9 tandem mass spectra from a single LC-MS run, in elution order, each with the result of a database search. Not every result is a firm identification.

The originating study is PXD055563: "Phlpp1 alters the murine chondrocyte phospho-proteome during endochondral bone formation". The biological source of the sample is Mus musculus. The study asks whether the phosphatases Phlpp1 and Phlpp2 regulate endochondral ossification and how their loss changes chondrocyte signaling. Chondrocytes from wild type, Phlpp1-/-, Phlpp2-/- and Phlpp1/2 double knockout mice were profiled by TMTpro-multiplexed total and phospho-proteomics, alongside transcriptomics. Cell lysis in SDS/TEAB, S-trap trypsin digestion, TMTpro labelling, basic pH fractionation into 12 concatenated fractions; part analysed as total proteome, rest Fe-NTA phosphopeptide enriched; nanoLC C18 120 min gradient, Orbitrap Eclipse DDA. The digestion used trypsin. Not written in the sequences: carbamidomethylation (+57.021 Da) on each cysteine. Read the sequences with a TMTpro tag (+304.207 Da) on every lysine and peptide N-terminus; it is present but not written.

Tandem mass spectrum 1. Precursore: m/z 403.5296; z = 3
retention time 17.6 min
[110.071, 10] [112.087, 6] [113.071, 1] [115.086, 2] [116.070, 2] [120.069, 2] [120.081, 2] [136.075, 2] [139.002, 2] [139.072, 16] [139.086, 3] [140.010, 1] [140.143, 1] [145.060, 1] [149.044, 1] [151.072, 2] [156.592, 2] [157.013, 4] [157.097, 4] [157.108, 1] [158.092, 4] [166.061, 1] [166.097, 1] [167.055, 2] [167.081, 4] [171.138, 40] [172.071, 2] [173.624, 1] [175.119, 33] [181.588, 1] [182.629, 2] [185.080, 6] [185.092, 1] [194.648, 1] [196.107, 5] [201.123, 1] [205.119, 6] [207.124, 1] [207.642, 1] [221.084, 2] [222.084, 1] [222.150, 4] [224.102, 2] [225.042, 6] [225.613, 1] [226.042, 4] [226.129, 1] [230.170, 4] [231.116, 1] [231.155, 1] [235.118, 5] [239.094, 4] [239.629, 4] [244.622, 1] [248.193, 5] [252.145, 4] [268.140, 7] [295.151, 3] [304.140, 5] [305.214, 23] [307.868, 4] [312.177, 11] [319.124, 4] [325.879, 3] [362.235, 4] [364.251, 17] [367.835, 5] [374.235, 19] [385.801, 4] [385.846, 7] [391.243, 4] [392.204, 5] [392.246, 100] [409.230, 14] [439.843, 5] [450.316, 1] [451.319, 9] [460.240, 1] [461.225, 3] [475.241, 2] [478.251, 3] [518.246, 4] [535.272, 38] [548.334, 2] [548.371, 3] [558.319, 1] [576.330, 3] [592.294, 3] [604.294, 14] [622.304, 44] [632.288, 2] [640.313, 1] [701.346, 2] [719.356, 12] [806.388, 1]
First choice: SPSGS[+79.9663]PHR
Posterior probability: 99%
Intensity explained: 58%
Fragment assignments:
110.071	imm. H
112.087	imm. R-NH3
145.060	SG internal
156.592	y2 2+
157.097	PS-CO internal
157.108	y1-H2O
158.092	y1-NH3
167.081	PS-H2O internal
175.119	y1
185.092	PS internal
205.119	y3 2+
207.124	PH-CO internal
235.118	PH internal
239.629	y4-H3PO4 2+
268.140	y5-H3PO4 2+
295.151	y2-NH3
305.214	whole tag
312.177	y2
364.251	a1
392.204	y3-NH3
392.246	b1
409.230	y3
478.251	y4-H3PO4
535.272	y5-H3PO4
548.334	a3
558.319	b3-H2O
576.330	b3
622.304	y6-H3PO4
719.356	y7-H3PO4

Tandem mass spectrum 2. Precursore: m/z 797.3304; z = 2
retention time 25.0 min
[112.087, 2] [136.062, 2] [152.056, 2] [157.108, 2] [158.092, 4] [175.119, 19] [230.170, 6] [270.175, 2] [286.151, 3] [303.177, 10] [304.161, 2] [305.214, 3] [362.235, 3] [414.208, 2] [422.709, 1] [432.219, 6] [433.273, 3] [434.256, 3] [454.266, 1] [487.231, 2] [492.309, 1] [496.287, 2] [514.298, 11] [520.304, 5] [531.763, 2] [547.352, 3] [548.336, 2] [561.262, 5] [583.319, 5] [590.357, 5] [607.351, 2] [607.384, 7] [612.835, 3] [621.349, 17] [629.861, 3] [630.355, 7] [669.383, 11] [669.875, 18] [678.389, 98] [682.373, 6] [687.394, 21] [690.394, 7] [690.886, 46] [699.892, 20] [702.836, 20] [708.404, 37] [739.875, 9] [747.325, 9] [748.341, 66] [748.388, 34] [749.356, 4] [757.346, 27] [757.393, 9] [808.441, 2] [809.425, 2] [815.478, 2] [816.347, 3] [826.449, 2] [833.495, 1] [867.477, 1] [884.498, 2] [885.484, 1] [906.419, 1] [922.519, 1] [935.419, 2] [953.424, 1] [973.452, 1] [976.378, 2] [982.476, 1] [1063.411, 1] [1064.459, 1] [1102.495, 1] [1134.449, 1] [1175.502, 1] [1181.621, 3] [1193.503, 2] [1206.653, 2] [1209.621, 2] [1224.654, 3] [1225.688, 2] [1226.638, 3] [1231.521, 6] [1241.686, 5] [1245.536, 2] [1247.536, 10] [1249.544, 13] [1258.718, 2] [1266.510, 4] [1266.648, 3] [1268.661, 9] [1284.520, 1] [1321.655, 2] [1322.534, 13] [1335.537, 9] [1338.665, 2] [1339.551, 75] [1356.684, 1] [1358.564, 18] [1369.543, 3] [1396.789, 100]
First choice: GASCS[+79.9663]GEEEGAR
Posterior probability: 99%
Intensity explained: 17%
Fragment assignments:
112.087	imm. R-NH3
157.108	y1-H2O
158.092	y1-NH3
175.119	y1
286.151	y3-NH3
303.177	y3
305.214	whole tag
362.235	b1
414.208	y4-H2O
432.219	y4
433.273	b2
492.309	a3
520.304	b3
561.262	y5
747.325	y7
748.341	parent-H3PO4 2+
749.356	b5-H3PO4
816.347	y8-H3PO4
935.419	b7-H3PO4
976.378	y9-H3PO4
1063.411	y10-H3PO4
1064.459	b8-H3PO4
1134.449	y11-H3PO4
1193.503	b9-H3PO4

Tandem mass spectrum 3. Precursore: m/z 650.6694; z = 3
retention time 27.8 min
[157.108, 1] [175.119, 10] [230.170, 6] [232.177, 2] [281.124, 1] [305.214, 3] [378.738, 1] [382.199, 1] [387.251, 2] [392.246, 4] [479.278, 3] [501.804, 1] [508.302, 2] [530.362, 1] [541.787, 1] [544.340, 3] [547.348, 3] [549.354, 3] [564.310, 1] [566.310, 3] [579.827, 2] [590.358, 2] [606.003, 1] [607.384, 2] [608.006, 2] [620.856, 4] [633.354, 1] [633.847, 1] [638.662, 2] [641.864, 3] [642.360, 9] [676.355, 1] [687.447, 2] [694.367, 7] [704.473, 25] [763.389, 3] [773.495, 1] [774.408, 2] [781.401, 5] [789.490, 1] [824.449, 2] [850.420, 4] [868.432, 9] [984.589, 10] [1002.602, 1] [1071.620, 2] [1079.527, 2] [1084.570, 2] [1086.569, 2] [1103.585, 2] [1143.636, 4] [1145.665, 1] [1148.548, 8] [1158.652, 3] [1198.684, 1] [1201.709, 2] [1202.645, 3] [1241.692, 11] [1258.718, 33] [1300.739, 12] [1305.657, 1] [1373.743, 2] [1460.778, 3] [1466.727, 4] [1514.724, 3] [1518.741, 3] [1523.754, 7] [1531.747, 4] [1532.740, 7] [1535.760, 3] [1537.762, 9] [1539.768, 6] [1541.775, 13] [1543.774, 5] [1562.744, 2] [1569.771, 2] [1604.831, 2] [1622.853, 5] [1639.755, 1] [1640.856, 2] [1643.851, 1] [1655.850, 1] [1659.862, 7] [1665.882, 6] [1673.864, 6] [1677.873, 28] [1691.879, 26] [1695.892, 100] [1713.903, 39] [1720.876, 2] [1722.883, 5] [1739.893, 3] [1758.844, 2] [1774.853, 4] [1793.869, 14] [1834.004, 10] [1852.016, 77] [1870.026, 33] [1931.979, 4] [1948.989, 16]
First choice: SSSLTPGLGGPDSM[+15.9949]APR
Posterior probability: 55%
Fragment assignments:
157.108	y1-H2O
175.119	y1
305.214	whole tag
392.246	b1
479.278	b2
566.310	b3
1143.636	b10-H2O

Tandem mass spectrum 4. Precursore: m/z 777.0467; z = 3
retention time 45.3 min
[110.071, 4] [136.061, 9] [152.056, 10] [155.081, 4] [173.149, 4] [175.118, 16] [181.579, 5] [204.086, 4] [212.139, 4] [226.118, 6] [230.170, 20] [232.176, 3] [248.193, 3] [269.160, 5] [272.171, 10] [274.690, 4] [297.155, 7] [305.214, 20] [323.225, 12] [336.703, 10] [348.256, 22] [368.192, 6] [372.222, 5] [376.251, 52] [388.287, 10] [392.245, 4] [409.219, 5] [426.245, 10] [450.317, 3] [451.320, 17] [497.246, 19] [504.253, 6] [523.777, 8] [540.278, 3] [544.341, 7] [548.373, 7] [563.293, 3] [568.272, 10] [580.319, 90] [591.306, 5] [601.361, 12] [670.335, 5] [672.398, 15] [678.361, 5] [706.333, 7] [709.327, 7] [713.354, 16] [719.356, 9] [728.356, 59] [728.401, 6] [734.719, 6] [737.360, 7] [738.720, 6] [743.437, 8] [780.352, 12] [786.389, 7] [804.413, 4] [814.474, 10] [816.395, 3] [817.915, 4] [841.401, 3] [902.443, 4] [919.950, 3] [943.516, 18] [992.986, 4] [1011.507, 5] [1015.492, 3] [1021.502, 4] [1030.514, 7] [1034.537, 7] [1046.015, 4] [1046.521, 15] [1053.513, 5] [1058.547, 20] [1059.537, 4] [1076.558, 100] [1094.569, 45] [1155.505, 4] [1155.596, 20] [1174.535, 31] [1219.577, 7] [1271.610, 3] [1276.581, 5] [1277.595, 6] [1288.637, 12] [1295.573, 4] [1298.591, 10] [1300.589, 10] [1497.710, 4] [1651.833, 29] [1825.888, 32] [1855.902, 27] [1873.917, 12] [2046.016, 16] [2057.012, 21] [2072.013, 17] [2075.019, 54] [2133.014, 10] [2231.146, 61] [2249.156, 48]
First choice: APAGAAAEPDPSRSS[+79.9663]PGPGPR
Posterior probability: 75%
Other contenders: APAGAAAEPDPS[+79.9663]RSSPGPGPR (10%); APAGAAAEPDPSRS[+79.9663]SPGPGPR (10%)
Too few site-determining ions to place the modification firmly.
Fragment assignments for the first candidate:
175.118	y1
226.118	PAG internal
272.171	y2
297.155	PAGA internal
305.214	whole tag
348.256	a1
368.192	PAGAA internal
376.251	b1
409.219	y4-NH3
426.245	y4
544.341	b3
563.293	y6-NH3
580.319	y6
601.361	b4
672.398	b5
743.437	b6
814.474	b7
943.516	b8
1076.558	y11-H3PO4
1155.596	b10
1174.535	y11
1288.637	y13-H3PO4
1651.833	b15-H3PO4
1855.902	y20-H3PO4

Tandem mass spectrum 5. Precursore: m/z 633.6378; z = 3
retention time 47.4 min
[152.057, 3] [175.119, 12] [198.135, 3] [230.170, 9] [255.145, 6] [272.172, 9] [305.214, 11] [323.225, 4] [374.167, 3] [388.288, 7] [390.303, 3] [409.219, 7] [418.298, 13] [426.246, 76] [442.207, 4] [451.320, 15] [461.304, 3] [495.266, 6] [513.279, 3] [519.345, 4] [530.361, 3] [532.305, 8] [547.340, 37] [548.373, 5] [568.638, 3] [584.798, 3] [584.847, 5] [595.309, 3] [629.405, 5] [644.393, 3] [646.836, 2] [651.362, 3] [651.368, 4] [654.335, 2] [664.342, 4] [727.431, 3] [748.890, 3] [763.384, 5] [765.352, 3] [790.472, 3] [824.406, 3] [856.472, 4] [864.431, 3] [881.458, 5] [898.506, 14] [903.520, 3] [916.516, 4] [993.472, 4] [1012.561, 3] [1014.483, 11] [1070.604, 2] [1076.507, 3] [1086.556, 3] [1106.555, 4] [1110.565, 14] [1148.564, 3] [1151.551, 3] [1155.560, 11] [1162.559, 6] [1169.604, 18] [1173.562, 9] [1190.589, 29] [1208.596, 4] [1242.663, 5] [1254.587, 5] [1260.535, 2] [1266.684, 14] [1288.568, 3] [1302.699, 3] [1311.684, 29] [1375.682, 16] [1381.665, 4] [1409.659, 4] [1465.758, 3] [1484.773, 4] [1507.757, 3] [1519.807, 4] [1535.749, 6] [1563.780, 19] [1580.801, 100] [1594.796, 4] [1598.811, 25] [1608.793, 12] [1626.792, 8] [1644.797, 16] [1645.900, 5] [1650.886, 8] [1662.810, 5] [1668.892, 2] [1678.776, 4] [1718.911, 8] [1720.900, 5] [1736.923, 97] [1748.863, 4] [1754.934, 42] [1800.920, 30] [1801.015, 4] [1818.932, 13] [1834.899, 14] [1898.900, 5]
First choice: LEPM[+15.9949]ETERS[+79.9663]PGPR
Posterior probability: 95%
Intensity explained: 24%
Fragment assignments:
175.119	y1
255.145	y2-NH3
272.172	y2
305.214	whole tag
390.303	a1
409.219	y4-NH3
418.298	b1
426.246	y4
495.266	y5-H3PO4
519.345	a2
547.340	b2
644.393	b3
651.368	y6-H3PO4
727.431	b4-CH4SO
856.472	b5-CH4SO
881.458	y8-H3PO4
1086.556	b7-CH4SO
1242.663	b8-CH4SO
1254.587	y11-H3PO4
1288.568	y11-CH4SO
1375.682	b9-H3PO4
1409.659	b9-CH4SO
1898.900	parent

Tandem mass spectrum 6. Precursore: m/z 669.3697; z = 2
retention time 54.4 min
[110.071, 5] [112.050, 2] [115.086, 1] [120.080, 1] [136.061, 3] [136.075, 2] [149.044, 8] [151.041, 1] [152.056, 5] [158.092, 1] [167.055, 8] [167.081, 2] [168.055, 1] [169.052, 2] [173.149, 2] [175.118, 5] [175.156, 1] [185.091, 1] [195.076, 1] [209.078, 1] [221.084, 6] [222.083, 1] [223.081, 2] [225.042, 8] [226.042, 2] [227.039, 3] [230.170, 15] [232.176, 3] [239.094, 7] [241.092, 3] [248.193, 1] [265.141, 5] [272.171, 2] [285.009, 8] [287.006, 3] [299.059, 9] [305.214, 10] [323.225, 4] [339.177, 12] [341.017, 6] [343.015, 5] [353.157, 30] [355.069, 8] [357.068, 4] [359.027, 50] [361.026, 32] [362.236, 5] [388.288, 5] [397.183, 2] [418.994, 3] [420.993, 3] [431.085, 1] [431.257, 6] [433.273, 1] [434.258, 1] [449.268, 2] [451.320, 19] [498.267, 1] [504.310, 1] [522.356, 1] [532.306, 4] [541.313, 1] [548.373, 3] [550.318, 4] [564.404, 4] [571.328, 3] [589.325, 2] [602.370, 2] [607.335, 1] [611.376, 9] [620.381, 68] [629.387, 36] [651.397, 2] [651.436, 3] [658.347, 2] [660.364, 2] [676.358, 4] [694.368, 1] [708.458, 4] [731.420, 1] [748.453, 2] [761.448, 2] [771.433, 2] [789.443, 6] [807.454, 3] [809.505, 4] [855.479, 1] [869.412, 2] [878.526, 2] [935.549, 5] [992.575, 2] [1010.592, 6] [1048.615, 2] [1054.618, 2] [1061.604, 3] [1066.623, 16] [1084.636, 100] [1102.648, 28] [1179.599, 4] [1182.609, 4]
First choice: GS[+79.9663]TGSLK
Posterior probability: 80%
Other contenders: GST[+79.9663]GSLK (20%)
Too few site-determining ions to place the modification firmly.
Fragment assignments for the first candidate:
305.214	whole tag
362.236	b1
431.257	b2-H3PO4
451.320	y1
532.306	b3-H3PO4
564.404	y2
589.325	b4-H3PO4
620.381	parent-H3PO4 2+
651.436	y3
660.364	parent-H2O 2+
676.358	b5-H3PO4
708.458	y4
789.443	b6-H3PO4
809.505	y5
869.412	b6-H2O
878.526	y6-H3PO4

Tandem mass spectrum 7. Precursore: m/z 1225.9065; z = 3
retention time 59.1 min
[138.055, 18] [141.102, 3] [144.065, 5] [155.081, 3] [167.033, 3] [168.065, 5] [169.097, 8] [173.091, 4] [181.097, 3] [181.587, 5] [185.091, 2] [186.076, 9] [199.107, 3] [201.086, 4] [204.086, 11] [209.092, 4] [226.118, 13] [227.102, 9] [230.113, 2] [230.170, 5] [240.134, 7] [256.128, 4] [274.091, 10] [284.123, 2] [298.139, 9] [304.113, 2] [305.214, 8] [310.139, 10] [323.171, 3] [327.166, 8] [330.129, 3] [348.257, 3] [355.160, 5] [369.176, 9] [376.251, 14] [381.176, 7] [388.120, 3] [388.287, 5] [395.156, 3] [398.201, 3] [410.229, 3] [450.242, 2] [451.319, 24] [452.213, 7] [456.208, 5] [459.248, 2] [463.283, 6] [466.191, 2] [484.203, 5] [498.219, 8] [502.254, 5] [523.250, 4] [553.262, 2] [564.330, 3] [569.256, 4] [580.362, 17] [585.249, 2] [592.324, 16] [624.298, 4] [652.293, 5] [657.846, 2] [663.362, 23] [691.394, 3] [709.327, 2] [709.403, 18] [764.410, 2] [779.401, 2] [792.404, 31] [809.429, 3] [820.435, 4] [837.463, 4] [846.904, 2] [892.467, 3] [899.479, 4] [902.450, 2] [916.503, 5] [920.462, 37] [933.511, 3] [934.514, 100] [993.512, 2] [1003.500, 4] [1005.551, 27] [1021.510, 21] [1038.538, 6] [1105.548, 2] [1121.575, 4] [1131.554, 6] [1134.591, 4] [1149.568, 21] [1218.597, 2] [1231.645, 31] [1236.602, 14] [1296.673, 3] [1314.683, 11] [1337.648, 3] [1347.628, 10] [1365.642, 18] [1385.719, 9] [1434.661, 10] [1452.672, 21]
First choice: ASEAEQTQSESPAAEEATAAT[+79.9663]PEAPQEEK
Posterior probability: 99%
Intensity explained: 80%
Fragment assignments:
141.102	PA-CO internal
155.081	AT-H2O internal
169.097	PA internal
173.091	AT internal
185.091	SP internal
199.107	PE-CO internal
201.086	EA internal
209.092	PE-H2O internal
226.118	PQ internal
227.102	PE internal
230.113	QT internal
240.134	PAA internal
256.128	SPA internal
298.139	PEA internal
304.113	SES internal
305.214	whole tag
327.166	SPAA internal
330.129	EAE internal
348.257	a1
355.160	PQE internal
369.176	PAAE internal
376.251	b1
410.229	y4-H2O 2+
451.319	y1
459.248	y5-NH3 2+
463.283	b2
484.203	PQEE internal
498.219	PAAEE internal
523.250	PEAPQ internal
564.330	a3
569.256	PAAEEA internal
580.362	y2
592.324	b3
652.293	PEAPQE internal
657.846	y9-H3PO4 2+
663.362	b4
691.394	y3-H2O
709.403	y3
764.410	a5
779.401	y12-H3PO4 2+
792.404	b5
820.435	y4-NH3
837.463	y4
892.467	a6
902.450	b6-H2O
916.503	y5-H2O
920.462	b6
934.514	y5
993.512	a7
1003.500	b7-H2O
1005.551	y6
1021.510	b7
1121.575	a8
1131.554	b8-H2O
1134.591	y7
1149.568	b8
1218.597	b9-H2O
1231.645	y8
1236.602	b9
1314.683	y9-H3PO4
1337.648	a10
1347.628	b10-H2O
1365.642	b10
1385.719	y10-H3PO4
1434.661	b11-H2O
1452.672	b11

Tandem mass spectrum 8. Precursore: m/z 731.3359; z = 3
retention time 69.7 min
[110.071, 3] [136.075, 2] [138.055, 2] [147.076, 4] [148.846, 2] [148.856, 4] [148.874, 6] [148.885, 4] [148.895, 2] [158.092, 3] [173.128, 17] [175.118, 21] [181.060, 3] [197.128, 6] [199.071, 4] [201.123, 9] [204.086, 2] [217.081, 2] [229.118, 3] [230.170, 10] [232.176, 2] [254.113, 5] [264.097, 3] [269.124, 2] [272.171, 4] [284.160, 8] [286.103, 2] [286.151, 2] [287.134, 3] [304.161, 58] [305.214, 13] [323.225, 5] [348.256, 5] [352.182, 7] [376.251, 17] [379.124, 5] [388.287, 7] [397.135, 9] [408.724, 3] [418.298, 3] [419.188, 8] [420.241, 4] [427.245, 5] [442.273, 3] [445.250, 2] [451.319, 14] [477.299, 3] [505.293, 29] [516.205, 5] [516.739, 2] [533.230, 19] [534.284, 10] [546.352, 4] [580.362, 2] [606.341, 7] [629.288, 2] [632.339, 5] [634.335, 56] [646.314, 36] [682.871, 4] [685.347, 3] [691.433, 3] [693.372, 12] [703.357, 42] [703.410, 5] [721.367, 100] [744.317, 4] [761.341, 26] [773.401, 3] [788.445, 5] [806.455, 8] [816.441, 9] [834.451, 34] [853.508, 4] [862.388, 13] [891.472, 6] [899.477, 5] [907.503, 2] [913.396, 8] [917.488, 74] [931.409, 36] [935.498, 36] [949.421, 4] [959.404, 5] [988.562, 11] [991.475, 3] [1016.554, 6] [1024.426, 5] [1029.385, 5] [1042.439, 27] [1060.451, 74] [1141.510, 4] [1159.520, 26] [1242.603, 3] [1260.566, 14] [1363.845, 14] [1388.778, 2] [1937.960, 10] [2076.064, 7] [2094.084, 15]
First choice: AEESLTVES[+79.9663]TDLNDER
Posterior probability: 98%
Intensity explained: 72%
Fragment assignments:
158.092	y1-NH3
173.128	SL-CO internal
175.118	y1
199.071	ES-H2O internal
201.123	SL internal
217.081	ES internal
229.118	VE internal
286.151	y2-H2O
287.134	y2-NH3
304.161	y2
305.214	whole tag
348.256	a1
376.251	b1
419.188	y3
477.299	a2
505.293	b2
516.205	y4-NH3
533.230	y4
606.341	a3
629.288	y5-NH3
634.335	b3
646.314	y5
693.372	a4
703.357	b4-H2O
721.367	b4
744.317	y6-NH3
761.341	y6
806.455	a5
816.441	b5-H2O
834.451	b5
862.388	y7
907.503	a6
917.488	b6-H2O
931.409	y8-H3PO4
935.498	b6
1016.554	b7-H2O
1029.385	y8
1060.451	y9-H3PO4
1159.520	y10-H3PO4
1260.566	y11-H3PO4

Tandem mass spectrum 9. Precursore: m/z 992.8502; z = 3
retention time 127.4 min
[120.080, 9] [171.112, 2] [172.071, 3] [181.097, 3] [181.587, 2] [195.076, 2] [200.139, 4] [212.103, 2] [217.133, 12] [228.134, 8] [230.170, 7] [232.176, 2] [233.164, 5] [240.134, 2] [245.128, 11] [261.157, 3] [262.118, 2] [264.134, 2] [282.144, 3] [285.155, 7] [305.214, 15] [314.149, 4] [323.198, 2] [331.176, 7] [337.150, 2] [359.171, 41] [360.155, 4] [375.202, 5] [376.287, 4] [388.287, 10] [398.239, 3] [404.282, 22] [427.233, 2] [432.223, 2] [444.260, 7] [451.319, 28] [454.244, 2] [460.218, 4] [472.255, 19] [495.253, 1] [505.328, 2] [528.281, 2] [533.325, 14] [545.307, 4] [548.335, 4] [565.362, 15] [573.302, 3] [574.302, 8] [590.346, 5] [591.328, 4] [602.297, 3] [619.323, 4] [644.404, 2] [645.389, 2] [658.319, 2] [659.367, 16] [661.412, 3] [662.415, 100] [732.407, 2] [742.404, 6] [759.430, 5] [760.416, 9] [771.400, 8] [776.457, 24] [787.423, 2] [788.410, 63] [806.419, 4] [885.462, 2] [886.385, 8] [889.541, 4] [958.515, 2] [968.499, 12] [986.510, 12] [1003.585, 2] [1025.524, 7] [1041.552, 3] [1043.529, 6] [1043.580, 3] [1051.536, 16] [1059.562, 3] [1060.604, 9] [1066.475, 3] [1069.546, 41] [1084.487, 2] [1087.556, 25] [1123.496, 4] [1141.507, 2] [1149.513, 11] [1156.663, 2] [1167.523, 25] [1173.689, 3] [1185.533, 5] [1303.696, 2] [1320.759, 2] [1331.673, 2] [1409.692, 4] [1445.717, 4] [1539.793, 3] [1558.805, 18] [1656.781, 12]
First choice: VEGS[+79.9663]EPTTPFNLFIGNLNPNK
Posterior probability: 99%
Intensity explained: 73%
Fragment assignments:
120.080	imm. F
171.112	IG internal
172.071	GN internal
200.139	NL-CO internal
212.103	NP internal
217.133	PF-CO internal
228.134	NL internal
233.164	LF-CO internal
245.128	PF internal
261.157	LF internal
262.118	FN internal
285.155	IGN internal
305.214	whole tag
323.198	y3-NH3 2+
359.171	PFN internal
375.202	FNL internal
376.287	a1
398.239	IGNL internal
404.282	b1
432.223	FIGN internal
451.319	y1
460.218	TPFN internal
472.255	PFNL internal
505.328	a2
533.325	b2
548.335	y2-NH3
565.362	y2
590.346	b3
619.323	PFNLF internal
644.404	y3-H2O
645.389	y3-NH3
658.319	PTTPFN internal
659.367	b4-H3PO4
662.415	y3
732.407	PFNLFI internal
759.430	y4-NH3
776.457	y4
788.410	b5-H3PO4
885.462	b6-H3PO4
886.385	b5
889.541	y5
986.510	b7-H3PO4
1003.585	y6
1043.580	y7-NH3
1060.604	y7
1066.475	b7-H2O
1084.487	b7
1087.556	b8-H3PO4
1156.663	y8-NH3
1167.523	b8-H2O
1173.689	y8
1185.533	b8
1320.759	y9
1331.673	b10-H3PO4
1445.717	b11-H3PO4
1558.805	b12-H3PO4
1656.781	b12